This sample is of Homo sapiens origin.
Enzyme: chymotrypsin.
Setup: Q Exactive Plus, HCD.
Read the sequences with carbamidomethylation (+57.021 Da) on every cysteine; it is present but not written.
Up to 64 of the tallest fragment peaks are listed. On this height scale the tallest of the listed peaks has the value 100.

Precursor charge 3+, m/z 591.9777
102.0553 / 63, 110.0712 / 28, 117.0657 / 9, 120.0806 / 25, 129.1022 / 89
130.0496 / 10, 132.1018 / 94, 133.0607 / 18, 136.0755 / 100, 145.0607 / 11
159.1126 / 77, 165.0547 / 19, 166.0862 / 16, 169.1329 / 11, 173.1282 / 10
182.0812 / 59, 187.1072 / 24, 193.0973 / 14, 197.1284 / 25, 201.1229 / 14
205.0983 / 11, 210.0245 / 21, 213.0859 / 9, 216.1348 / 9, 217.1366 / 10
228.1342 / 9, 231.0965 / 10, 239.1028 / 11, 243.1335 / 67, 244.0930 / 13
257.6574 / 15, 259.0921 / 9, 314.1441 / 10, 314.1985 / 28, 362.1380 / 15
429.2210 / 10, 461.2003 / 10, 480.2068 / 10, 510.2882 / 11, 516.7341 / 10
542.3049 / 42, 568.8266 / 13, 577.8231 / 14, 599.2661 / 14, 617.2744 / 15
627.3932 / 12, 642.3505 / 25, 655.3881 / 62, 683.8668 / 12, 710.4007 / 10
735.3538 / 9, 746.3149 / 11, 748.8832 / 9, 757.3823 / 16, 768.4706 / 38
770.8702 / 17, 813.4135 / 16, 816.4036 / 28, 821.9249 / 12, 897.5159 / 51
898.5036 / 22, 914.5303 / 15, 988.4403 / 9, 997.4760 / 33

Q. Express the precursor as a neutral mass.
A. By the relation M = (m/z − 1.00728) × 3, M is 1772.911 Da.

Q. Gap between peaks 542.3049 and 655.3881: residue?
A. The match is leucine or isoleucine (L/I): gap 113.0832, residue mass 113.0841.

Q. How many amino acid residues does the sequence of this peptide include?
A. Residue count: 15.

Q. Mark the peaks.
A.
ion	m/z
y1 +L	132.1018
b2 +GS	145.0607
b4 +RQ	429.2210
b5 +I	542.3049
b6 +I	655.3881
b7 +L	768.4706
b8 +E	897.5159
b10 2+ +KE	577.8231
b11 2+ +E	642.3505
b14 2+ +TEE	821.9249
y2-H2O	243.1335
y8-H2O	988.4403
b10-H2O 2+	568.8266
b12-H2O 2+	683.8668
b13-NH3 2+	748.8832
a2	117.0657
a6	627.3932
imm E	102.0553

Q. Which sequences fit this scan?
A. GSRQIILEKEETEEL
Confidence in the match: 99%